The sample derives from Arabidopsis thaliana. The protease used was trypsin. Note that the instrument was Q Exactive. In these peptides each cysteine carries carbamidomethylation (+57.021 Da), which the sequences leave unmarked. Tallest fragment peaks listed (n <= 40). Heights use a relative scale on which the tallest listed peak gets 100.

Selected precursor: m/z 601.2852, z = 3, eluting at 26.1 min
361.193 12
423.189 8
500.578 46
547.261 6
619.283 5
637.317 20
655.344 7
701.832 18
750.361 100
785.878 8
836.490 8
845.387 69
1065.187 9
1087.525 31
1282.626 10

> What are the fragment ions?
y2 +WR at 361.19 | y4 +EE at 619.28 | y6 +PE at 845.39 | y6^2 at 423.19 | y8 +NK at 1087.53 | y10^2 +SV at 637.32 | y11^2 +E at 701.83 | y12^2 +P at 750.36 | y13^2 +A at 785.88 | internal PESVNK at 655.34

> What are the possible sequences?
GSSAPESVNKPEEEWR - firm

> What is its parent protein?
Peptide methionine sulfoxide reductase B2, chloroplastic (MSRB2, Q9C5C8), residues 66 to 81 (shared; other genes: 3).

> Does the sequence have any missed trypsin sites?
No.